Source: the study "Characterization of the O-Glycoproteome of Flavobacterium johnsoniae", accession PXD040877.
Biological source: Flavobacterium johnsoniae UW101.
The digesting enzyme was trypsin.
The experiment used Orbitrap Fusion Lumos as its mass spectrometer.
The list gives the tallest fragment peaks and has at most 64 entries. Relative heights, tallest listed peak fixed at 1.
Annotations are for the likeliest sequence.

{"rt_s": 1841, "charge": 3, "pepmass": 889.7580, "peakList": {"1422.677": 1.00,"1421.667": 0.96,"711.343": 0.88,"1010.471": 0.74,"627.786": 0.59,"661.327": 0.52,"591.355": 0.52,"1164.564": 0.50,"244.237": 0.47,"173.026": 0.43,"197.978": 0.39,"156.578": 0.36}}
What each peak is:
661.327 → y6
1010.471 → y8
1421.667 → y12
711.343 → y12^2
1422.677 → y12 iso1
Possible identities:
#1 IEKDTM(+15.99)GEVQVPADKYWGAQTER: 0.60